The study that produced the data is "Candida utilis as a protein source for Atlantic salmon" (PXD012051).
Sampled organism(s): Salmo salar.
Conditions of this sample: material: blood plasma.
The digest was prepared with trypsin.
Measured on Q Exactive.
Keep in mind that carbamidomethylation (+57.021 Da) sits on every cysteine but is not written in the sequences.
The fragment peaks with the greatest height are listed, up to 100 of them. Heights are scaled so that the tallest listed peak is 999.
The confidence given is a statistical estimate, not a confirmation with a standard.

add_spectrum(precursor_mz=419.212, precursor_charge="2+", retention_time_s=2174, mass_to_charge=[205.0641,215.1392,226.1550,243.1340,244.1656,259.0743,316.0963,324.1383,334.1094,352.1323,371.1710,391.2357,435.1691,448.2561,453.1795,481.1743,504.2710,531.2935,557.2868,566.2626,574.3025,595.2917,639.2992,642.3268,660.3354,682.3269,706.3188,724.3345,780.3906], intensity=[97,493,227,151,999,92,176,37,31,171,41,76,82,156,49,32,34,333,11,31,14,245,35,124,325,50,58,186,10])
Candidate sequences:
1. LEM[Oxidation]GFPK [high]
Modifications: oxidation on M3
Calculated monoisotopic mass: 836.4102 Da
Intensity explained: 86%
Bond coverage: 5 of 6
Source protein: Hemopexin (hpxa, A0A1S3PQV6)
Observed mass: 836.409 Da
Residues the ladder does not order: P6-K7
Assigned peaks: int M[Oxidation]G 205.0641, a2 215.1392, y2-H2O 226.1550, b2 243.1340, y2 244.1656, int EM[Oxidation]G-H2O 316.0963, int EM[Oxidation]G 334.1094, int M[Oxidation]GF 352.1323, y3 391.2357, y4 448.2561, int EM[Oxidation]GF 481.1743, y5-CH4SO 531.2935, y5 595.2917, y6-CH4SO 660.3354, y6-H2O 706.3188, y6 724.3345